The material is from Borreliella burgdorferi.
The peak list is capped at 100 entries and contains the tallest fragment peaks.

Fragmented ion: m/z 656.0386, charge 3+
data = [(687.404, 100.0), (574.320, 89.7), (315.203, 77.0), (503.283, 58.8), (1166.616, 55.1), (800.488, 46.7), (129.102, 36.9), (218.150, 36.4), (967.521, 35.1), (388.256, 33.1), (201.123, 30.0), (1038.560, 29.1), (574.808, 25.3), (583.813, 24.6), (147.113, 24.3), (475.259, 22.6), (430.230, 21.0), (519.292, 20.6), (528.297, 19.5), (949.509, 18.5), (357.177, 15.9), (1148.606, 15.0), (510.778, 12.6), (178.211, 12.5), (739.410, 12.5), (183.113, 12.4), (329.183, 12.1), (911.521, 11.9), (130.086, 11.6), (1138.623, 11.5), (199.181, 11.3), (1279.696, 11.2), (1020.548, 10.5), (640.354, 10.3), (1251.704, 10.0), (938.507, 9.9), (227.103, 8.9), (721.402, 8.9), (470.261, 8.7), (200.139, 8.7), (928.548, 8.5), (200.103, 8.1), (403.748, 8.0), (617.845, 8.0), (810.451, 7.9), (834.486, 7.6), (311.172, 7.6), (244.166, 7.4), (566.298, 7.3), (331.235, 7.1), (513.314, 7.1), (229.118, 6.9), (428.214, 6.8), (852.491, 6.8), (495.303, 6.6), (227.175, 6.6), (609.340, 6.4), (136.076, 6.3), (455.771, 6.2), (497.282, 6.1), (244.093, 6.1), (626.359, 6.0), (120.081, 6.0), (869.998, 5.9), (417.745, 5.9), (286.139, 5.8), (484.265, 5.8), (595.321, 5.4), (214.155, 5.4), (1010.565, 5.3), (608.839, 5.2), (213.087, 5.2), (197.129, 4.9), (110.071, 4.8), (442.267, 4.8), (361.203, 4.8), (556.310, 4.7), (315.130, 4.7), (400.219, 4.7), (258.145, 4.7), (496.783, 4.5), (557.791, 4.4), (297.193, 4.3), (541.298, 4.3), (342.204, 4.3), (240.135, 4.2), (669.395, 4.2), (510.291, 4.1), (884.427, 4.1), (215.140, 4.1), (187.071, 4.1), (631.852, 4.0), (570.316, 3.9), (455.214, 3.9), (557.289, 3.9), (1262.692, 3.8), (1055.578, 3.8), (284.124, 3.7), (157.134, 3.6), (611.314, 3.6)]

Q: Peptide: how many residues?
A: 18 residues.

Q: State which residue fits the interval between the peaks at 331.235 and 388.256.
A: Measured gap 57.021 versus residue mass 57.021: a match to glycine (G).

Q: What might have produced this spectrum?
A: EVKRPELDAQIIAN[Deamidated]GIAK
Estimated confidence: 0.99

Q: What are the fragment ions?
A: 129.102 -> y1-H2O; 130.086 -> y1-NH3; 147.113 -> y1; 187.071 -> int DA; 199.181 -> int II-CO; 200.103 -> int AQ; 200.139 -> y2-H2O; 201.123 -> a2; 218.150 -> y2; 227.103 -> int PE; 227.175 -> int II; 229.118 -> b2; 244.093 -> int AN[Deamidated]G; 286.139 -> int N[Deamidated]GI; 315.130 -> int DAQ; 331.235 -> y3; 357.177 -> int IAN[Deamidated]G; 361.203 -> b6-H2O^2; 388.256 -> y4; 417.745 -> b7-H2O^2; 428.214 -> int LDAQ; 455.214 -> int PELD; 475.259 -> b8-H2O^2; 484.265 -> b8^2; 495.303 -> b4-H2O; 503.283 -> y5; 510.778 -> b9-H2O^2; 513.314 -> b4; 557.289 -> y6-NH3; 574.320 -> y6; 574.808 -> b10-H2O^2; 583.813 -> b10^2; 640.354 -> b11^2; 687.404 -> y7; 721.402 -> b6-H2O; 739.410 -> b6; 800.488 -> y8; 834.486 -> b7-H2O; 852.491 -> b7; 911.521 -> y9-NH3; 928.548 -> y9; 949.509 -> b8-H2O; 967.521 -> b8; 1010.565 -> a9; 1020.548 -> b9-H2O; 1038.560 -> b9; 1138.623 -> a10; 1148.606 -> b10-H2O; 1166.616 -> b10; 1251.704 -> a11; 1279.696 -> b11